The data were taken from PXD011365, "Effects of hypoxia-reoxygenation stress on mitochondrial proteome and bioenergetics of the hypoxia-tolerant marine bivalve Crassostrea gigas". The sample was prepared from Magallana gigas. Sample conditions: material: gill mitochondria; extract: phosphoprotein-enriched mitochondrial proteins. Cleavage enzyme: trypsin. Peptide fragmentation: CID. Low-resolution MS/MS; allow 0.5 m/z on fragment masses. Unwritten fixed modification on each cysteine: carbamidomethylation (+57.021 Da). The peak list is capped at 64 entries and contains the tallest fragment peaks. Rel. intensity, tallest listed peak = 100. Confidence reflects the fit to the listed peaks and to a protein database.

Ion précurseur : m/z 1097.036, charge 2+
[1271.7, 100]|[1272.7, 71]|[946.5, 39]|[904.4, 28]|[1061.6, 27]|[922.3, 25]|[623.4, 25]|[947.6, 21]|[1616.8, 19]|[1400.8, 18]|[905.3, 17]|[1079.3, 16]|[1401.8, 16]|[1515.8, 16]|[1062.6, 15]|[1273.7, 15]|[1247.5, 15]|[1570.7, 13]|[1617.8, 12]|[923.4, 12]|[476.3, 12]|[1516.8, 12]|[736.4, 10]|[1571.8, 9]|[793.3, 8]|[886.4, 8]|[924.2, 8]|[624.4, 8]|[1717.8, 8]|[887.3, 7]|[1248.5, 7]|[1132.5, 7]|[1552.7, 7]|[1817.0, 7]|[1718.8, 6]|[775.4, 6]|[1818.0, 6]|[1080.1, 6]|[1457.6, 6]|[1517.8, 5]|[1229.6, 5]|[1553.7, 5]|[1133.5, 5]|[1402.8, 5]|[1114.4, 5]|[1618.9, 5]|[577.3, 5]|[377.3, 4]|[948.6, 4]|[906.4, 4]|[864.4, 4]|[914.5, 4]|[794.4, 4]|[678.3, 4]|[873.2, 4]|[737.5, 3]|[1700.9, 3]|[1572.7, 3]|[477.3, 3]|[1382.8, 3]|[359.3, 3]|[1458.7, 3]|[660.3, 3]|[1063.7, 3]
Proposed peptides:
1) SMETQTDEPIDPLLFVETK (99%)
PTMs: none
Monoisotopic mass: 2192.0559 Da
Source protein: Limbin (A0A8W8IHB8)
Position in protein: 1189-1207
Species: Magallana gigas
Order not shown by the fragments: S1-Q5, P9-I10, P12-L13, E17-K19
Marked peaks:
377.3  y3 +ETK
476.3  y4 +V
623.4  y5 +F
736.4  y6 +L
946.5  y8 +PL
1061.6  y9 +D
1271.7  y11 +PI
1400.8  y12 +E
1515.8  y13 +D
1616.8  y14 +T
577.3  b5
678.3  b6 +T
793.3  b7 +D
922.3  b8 +E
1132.5  b10 +PI
1247.5  b11 +D
1457.6  b13 +PL
1570.7  b14 +L
1717.8  b15 +F
1817.0  b16 +V
359.3  y3-H2O
1382.8  y12-H2O
914.5  y16-H2O 2+
660.3  b6-H2O
775.4  b7-H2O
904.4  b8-H2O
1114.4  b10-H2O
1229.6  b11-H2O
1552.7  b14-H2O
1700.9  b15-NH3
477.3  y4 iso1
624.4  y5 iso1
737.5  y6 iso1
794.4  b7 iso1
923.4  b8 iso1
947.6  y8 iso1
1062.6  y9 iso1
1133.5  b10 iso1
1248.5  b11 iso1
1272.7  y11 iso1
1401.8  y12 iso1
1458.7  b13 iso1
1516.8  y13 iso1
1571.8  b14 iso1
1617.8  y14 iso1
1718.8  b15 iso1
1818.0  b16 iso1